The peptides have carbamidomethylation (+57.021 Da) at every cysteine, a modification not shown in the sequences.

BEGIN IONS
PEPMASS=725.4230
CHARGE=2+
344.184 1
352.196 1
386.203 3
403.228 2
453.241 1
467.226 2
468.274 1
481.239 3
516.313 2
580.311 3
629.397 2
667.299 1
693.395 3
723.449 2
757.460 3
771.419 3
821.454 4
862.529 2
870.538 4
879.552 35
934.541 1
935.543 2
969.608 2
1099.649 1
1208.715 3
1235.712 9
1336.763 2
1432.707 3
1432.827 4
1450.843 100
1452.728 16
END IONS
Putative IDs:
1) LTHEVLQLIQQK [0.99]
PTMs: none; Molecular formula: C65H112N18O19; Theoretical neutral mass: 1448.8351 Da; Error: -2.5 ppm; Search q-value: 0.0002; From protein: Hemicentin-1 (HMCN1, Q96RW7); Species: Homo sapiens; Precursor neutral mass: 1448.831 Da; Order not shown by the fragments: Q10-K12
Assigned peaks: 1235.712 [y10], 870.538 [y7], 821.454 [b7], 693.395 [b6], 386.203 [y3-NH3], 580.311 [b5], 757.460 [y6], 481.239 [b4], 969.608 [y8], 516.313 [y4], 1336.763 [y11], 629.397 [y5], 403.228 [y3], 467.226 [internal-THEV], 934.541 [b8], 352.196 [b3]

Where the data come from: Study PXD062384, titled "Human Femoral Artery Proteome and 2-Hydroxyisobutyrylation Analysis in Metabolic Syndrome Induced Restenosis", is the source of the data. Origin (species): Homo sapiens. Protein digestion was performed with trypsin. Recorded on timsTOF Pro. Charge deconvolution was applied to those fragments whose charge was readable.